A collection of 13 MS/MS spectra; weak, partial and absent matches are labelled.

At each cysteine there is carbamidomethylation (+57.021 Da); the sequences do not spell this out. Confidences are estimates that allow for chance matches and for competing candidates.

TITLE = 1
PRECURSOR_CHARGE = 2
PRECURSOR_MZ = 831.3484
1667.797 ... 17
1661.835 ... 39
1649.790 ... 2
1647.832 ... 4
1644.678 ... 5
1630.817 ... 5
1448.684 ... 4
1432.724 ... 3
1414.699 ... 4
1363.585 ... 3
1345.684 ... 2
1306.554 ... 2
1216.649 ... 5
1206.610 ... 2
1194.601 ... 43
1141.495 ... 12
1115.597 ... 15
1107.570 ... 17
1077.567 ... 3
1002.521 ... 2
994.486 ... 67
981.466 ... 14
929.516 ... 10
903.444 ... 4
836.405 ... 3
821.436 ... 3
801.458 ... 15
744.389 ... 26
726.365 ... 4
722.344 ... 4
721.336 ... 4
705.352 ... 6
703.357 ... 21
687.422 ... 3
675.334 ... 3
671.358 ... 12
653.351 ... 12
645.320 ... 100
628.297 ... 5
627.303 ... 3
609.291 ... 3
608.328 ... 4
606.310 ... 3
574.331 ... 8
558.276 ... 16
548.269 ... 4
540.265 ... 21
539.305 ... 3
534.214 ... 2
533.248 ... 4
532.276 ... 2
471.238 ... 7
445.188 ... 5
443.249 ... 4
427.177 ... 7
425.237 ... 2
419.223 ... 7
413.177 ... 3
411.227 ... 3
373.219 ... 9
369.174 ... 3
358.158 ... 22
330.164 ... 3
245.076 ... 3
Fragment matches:
703.357,y6
981.466,y8
1141.495,y9
373.219,y3
533.248,y4
Likeliest peptide: NGEGYCFMGLCPTR
ID confidence: 90%
Theoretical neutral mass: 1660.6796 Da
Cleavages seen: 5 of 13
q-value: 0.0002
Species: Mus musculus
Residues the ladder does not order: N1-Y5, F7-M8, G9-L10, P12-R14

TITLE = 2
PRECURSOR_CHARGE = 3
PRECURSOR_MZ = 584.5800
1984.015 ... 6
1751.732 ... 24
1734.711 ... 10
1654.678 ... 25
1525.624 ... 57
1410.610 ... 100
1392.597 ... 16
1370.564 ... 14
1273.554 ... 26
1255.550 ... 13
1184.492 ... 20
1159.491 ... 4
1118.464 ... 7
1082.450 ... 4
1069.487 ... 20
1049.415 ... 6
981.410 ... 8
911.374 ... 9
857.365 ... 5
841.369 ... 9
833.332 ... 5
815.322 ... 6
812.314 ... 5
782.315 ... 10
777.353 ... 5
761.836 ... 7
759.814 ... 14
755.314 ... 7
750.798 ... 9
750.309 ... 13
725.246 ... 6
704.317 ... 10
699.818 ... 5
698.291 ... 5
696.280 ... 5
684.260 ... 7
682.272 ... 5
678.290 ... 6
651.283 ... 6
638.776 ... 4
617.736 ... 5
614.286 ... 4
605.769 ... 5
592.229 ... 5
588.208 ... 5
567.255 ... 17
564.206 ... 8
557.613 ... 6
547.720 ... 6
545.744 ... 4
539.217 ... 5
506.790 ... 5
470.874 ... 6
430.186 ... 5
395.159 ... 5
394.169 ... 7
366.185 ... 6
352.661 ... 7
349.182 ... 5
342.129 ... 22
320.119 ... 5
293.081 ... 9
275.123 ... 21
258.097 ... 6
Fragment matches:
1751.732,precursor
275.123,y5-H2O 2+
567.255,y5
704.317,y6
352.661,y6 2+
349.182,y3
Likeliest peptide: M[+15.9949]APSSESSAPSHSMSSR
ID confidence: 60%

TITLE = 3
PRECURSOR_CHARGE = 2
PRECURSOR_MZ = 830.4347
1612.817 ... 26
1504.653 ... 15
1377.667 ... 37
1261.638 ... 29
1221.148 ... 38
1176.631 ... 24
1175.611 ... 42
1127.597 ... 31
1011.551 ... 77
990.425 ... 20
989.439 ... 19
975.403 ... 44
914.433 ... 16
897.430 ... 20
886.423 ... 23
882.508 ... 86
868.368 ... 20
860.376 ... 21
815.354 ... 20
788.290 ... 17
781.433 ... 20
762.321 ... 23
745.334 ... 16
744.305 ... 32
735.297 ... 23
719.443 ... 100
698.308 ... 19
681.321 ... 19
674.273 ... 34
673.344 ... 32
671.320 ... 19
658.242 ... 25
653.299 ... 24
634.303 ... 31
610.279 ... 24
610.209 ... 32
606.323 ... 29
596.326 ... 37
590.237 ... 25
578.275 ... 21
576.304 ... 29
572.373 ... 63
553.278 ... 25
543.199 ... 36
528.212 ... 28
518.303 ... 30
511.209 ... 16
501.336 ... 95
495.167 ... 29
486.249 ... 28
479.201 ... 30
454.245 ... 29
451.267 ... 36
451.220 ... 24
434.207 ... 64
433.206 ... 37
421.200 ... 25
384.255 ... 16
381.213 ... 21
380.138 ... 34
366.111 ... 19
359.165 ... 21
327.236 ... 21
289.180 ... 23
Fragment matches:
719.443,y7
501.336,y5
882.508,y8
1011.551,y9
572.373,y6
1261.638,y11
495.167,internal DSYE
486.249,b5
289.180,y3
381.213,b4-H2O
Likeliest peptide: AVLDSYEYFAVLAAK
ID confidence: 99%
Theoretical neutral mass: 1658.8556 Da
Cleavages seen: 8 of 14
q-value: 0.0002
Species: Mus musculus
Residues the ladder does not order: A1-D4, V11-L12, A13-K15

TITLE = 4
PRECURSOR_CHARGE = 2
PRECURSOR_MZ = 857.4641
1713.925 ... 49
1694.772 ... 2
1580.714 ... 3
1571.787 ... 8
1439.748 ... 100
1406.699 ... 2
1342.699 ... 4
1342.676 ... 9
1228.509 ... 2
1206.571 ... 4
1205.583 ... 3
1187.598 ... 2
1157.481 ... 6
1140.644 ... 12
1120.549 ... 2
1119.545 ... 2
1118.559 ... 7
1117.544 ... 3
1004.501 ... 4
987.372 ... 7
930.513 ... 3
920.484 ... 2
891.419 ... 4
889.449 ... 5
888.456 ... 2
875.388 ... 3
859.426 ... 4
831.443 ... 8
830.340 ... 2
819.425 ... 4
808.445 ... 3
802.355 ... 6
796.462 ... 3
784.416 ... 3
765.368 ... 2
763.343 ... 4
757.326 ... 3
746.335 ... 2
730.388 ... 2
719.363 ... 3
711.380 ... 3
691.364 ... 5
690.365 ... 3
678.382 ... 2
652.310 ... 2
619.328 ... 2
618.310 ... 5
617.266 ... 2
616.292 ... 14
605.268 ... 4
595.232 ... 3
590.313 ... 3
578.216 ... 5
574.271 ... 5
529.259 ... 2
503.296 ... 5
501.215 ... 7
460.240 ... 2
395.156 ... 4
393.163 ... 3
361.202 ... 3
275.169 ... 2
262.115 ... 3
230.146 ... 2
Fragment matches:
1713.925,precursor
1140.644,y10
831.443,y7
574.271,b5
605.268,y5
784.416,b7
361.202,y3
930.513,y8
619.328,y11-NH3 2+
230.146,b2
460.240,b4
Likeliest peptide: TKTENPLVLIDEVDK
ID confidence: 90%
Theoretical neutral mass: 1712.9196 Da
Cleavages seen: 7 of 14
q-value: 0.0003
Species: Mus musculus
Residues the ladder does not order: T1-K2, T3-E4, P6-L7, D11-E12, V13-K15

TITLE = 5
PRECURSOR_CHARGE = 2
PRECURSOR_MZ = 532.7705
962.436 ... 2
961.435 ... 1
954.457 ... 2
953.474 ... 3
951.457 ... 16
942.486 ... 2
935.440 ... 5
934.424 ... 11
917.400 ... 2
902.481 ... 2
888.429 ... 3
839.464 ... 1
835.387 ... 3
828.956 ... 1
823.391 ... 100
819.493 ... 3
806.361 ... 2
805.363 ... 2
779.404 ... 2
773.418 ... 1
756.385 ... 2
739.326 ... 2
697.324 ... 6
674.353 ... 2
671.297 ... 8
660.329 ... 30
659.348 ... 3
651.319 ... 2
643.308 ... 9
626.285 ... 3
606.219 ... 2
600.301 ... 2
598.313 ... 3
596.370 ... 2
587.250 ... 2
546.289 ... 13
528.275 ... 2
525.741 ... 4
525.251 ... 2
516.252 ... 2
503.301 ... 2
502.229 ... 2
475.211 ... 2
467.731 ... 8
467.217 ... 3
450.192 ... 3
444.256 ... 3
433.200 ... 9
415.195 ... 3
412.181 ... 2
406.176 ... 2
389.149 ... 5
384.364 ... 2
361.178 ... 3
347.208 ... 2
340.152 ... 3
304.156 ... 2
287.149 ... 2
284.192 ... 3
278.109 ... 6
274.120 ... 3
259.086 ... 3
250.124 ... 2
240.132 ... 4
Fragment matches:
823.391,y6
660.329,y5
951.457,y7
546.289,y4
934.424,y7-NH3
433.200,y3
643.308,y5-NH3
467.217,y7-H2O 2+
415.195,y3-H2O
806.361,y6-NH3
502.229,b4-NH3
528.275,y4-H2O
304.156,y2
Likeliest peptide: LQYNLEER
ID confidence: 99%
Theoretical neutral mass: 1063.5298 Da
Cleavages seen: 6 of 7
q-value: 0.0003
Species: Mus musculus
Residues the ladder does not order: E7-R8

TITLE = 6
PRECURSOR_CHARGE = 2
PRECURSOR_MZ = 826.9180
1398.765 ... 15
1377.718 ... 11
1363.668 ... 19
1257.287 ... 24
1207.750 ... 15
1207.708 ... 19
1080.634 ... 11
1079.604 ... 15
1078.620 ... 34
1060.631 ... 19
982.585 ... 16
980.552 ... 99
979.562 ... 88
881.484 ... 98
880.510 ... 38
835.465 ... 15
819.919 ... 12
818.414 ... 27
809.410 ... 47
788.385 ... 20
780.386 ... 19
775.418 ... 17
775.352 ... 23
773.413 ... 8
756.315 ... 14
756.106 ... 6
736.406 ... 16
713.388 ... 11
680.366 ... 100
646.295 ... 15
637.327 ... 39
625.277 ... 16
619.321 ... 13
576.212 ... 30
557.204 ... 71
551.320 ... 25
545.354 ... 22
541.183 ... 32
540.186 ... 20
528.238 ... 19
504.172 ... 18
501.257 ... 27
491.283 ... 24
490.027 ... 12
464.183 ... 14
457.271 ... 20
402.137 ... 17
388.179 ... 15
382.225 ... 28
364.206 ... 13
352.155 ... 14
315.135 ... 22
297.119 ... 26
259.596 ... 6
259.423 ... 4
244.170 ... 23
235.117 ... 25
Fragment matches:
680.366,y6
979.562,y9
557.204,b5-H2O
1078.620,y10
818.414,precursor-NH3 2+
297.119,b3-H2O
551.320,y5
244.170,y2
315.135,b3
1060.631,y10-H2O
756.315,b7-NH3
1377.718,y13-H2O
Likeliest peptide: EQGMEVVSIEGIHPK
ID confidence: 90%
Theoretical neutral mass: 1651.8240 Da
Cleavages seen: 6 of 14
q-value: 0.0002
Species: Mus musculus
Residues the ladder does not order: E1-G3, M4-E5, V7-I9, G11-H13, P14-K15

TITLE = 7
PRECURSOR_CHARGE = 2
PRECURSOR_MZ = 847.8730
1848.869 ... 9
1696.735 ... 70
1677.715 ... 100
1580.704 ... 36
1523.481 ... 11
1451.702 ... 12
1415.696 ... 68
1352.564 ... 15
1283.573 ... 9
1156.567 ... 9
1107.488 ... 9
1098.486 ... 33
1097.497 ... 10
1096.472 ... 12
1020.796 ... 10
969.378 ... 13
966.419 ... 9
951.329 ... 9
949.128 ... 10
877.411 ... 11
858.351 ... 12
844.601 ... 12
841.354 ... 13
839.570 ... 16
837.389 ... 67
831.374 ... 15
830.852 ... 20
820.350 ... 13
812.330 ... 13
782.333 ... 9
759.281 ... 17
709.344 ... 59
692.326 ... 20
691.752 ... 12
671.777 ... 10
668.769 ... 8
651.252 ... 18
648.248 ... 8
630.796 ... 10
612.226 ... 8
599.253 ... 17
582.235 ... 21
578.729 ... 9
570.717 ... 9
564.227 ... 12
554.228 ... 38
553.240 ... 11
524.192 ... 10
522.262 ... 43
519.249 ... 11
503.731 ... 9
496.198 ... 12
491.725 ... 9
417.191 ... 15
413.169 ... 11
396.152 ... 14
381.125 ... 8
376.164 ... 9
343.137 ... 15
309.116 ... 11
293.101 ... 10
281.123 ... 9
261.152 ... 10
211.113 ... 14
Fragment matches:
837.389,y6
522.262,y4
1580.704,y12
582.235,b5-NH3
599.253,b5
759.281,b6
1352.564,y10-NH3
396.152,b4-NH3
969.378,b8-H2O
820.350,y6-NH3
858.351,b7
1096.472,y8
309.116,b3-NH3
413.169,b4
261.152,y2
782.333,y12-NH3 2+
Likeliest peptide: NPNSWCVEWFNNK
ID confidence: 99%
Theoretical neutral mass: 1693.7307 Da
Cleavages seen: 7 of 12
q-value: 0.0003
Species: Mus musculus
Residues the ladder does not order: P2-S4, E8-W9, F10-N11, N12-K13

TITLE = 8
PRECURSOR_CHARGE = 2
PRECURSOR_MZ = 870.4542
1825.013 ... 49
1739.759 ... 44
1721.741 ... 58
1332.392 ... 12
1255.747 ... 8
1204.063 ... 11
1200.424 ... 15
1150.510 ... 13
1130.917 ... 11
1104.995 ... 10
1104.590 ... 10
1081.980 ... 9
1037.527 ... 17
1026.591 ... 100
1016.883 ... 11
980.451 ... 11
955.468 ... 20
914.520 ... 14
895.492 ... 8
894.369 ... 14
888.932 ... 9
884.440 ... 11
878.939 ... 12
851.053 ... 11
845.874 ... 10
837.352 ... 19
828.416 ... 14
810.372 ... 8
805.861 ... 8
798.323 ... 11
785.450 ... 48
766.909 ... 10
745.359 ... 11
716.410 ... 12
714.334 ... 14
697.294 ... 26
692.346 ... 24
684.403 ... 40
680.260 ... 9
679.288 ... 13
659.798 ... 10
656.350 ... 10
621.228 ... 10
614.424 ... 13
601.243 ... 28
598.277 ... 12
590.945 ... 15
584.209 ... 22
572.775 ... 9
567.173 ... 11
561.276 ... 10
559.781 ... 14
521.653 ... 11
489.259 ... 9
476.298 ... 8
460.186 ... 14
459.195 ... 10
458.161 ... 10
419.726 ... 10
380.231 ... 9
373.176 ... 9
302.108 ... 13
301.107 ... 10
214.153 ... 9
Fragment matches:
1026.591,y9
785.450,y7
684.403,y6
601.243,b5
697.294,b6-NH3
584.209,b5-NH3
955.468,b8
714.334,b6
810.372,b7-NH3
895.492,y8-H2O
Likeliest peptide: GDQWNILQTPILEGR
ID confidence: 90%
Theoretical neutral mass: 1738.9002 Da
Cleavages seen: 4 of 14
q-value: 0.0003
Species: Mus musculus
Residues the ladder does not order: G1-N5, L7-Q8, P10-R15

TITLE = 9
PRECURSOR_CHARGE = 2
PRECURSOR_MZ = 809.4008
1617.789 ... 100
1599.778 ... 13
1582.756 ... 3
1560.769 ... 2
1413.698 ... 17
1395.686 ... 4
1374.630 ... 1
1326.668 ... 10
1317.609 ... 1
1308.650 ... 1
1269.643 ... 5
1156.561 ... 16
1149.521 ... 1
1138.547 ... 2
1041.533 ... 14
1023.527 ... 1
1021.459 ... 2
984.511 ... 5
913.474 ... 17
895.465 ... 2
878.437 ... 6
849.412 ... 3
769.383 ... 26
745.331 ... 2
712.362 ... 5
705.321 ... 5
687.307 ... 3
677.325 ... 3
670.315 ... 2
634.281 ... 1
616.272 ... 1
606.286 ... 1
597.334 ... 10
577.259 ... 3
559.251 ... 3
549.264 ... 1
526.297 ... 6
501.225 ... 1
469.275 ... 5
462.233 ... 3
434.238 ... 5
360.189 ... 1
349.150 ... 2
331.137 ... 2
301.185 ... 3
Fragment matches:
1617.789,precursor
913.474,b8
1041.533,b9
984.511,y10-H2O
705.321,y7
687.307,b6
577.259,y6
559.251,y6-H2O
895.465,b8-H2O
616.272,b5
1023.527,b9-H2O
Likeliest peptide: LPEEM[+15.9949]ALLQGSNGDK
ID confidence: 90%
Theoretical neutral mass: 1616.7716 Da
Cleavages seen: 4 of 14
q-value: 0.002
Species: Mus musculus
Residues the ladder does not order: L1-M5, G10-K15

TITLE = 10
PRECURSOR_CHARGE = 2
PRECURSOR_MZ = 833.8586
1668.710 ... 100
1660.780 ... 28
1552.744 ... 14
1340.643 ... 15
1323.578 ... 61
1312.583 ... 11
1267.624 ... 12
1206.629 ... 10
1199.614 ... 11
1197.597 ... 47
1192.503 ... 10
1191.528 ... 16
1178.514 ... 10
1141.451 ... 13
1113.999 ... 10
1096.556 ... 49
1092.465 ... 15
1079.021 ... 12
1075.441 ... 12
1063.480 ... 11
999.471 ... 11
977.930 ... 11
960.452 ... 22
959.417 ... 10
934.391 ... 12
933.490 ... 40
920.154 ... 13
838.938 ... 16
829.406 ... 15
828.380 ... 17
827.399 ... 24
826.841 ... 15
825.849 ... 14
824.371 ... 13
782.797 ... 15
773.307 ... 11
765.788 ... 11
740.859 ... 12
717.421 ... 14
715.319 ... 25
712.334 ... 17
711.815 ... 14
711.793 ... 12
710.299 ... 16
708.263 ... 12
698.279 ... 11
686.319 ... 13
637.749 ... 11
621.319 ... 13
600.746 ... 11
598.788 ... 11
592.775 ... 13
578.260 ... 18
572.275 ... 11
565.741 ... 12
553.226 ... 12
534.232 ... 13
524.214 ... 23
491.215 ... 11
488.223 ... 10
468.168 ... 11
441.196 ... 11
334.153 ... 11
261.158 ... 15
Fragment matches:
1323.578,y11
715.319,y6
578.260,y5
711.815,y12 2+
934.391,b8-H2O
708.263,b6
491.215,b4
Likeliest peptide: EDVFCGMLHCDGVK
ID confidence: 90%
Theoretical neutral mass: 1665.6949 Da
Cleavages seen: 6 of 13
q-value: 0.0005
Residues the ladder does not order: E1-D2, C5-G6, M7-L8, C10-K14

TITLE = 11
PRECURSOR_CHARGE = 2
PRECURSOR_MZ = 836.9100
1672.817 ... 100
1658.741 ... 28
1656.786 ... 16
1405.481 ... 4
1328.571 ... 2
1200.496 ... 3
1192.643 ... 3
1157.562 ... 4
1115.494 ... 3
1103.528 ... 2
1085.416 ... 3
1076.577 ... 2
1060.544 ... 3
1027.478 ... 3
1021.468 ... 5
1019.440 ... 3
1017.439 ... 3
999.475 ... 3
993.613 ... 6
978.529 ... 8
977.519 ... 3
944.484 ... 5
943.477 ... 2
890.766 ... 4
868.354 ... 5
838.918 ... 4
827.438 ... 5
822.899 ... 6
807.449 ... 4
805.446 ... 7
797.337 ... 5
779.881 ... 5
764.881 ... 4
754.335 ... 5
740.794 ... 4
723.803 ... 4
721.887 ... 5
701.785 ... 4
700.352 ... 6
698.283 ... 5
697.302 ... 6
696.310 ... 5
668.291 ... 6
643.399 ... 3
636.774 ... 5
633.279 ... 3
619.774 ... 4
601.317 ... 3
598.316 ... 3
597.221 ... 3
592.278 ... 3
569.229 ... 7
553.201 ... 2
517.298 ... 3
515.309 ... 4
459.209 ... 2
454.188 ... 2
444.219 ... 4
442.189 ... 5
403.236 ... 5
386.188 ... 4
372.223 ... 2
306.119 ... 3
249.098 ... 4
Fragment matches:
805.446,y9
569.229,a6
700.352,y15 2+
797.337,b8
598.316,y13-H2O 2+
1200.496,b13
977.519,y11
597.221,b6
1328.571,b15
1076.577,y12
Likeliest peptide: DGTEGHVTATSSGAGVVK
ID confidence: 90%
Theoretical neutral mass: 1671.8064 Da
Cleavages seen: 7 of 17
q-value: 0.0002
Species: Mus musculus
Residues the ladder does not order: D1-T3, E4-H6, T10-G13, A14-G15, V16-K18

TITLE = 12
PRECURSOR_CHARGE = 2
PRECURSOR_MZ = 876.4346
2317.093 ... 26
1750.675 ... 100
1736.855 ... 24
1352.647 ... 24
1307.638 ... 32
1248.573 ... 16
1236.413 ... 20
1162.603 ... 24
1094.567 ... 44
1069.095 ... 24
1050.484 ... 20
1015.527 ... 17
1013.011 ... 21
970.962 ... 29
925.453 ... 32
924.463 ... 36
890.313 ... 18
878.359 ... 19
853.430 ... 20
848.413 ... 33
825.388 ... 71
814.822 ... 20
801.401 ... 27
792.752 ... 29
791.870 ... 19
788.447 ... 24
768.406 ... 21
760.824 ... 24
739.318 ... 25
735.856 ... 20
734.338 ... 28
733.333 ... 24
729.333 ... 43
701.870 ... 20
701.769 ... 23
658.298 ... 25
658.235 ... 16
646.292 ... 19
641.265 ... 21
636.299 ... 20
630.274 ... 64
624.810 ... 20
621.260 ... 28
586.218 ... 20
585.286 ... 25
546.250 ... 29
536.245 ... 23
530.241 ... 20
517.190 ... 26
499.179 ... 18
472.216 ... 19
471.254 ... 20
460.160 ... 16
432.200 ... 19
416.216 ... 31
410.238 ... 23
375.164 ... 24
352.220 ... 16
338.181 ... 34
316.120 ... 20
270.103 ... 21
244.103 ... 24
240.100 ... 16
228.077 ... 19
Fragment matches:
825.388,y6
1094.567,y9
924.463,y7
338.181,y2
658.298,b7
1352.647,y11
Likeliest peptide: VVSGGEEGLVSVWDYR
ID confidence: 90%
Theoretical neutral mass: 1750.8526 Da
Cleavages seen: 5 of 15
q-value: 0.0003
Species: Mus musculus
Residues the ladder does not order: V1-G5, G8-L9, S11-D14, Y15-R16

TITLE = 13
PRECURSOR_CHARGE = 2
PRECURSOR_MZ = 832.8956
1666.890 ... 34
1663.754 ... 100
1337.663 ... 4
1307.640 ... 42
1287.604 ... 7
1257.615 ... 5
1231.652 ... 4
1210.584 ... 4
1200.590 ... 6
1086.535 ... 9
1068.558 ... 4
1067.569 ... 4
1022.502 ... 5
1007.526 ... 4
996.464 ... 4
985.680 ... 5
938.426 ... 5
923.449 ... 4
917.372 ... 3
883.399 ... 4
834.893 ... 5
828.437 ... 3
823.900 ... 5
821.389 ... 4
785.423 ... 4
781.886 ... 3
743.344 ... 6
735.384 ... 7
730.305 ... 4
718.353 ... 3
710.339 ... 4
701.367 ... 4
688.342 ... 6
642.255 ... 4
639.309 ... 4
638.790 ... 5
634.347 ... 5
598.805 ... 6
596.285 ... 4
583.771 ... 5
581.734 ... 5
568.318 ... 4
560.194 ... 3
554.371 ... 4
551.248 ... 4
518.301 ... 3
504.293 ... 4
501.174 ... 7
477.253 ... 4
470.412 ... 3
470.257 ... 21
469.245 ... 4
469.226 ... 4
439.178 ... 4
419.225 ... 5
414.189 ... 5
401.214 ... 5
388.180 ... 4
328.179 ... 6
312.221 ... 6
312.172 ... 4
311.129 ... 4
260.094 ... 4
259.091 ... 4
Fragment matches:
1307.640,y11
735.384,y5
823.900,precursor-H2O 2+
1022.502,y8
1210.584,y10
259.091,b2
718.353,y5-NH3
Likeliest peptide: EEVPTSTADYIFHR
ID confidence: 90%
Theoretical neutral mass: 1663.7842 Da
Cleavages seen: 5 of 13
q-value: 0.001
Species: Mus musculus
Residues the ladder does not order: T5-S6, T7-D9, Y10-R14

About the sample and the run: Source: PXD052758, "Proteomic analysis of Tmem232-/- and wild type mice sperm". Organism: Mus musculus. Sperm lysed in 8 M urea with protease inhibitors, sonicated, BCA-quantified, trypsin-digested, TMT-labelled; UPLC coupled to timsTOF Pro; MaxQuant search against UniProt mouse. Cleaved with trypsin. Tandem mass spectra were obtained on timsTOF Pro. These are deconvoluted peaks, so an ion of higher charge, the precursor included, can appear at its 1+ m/z.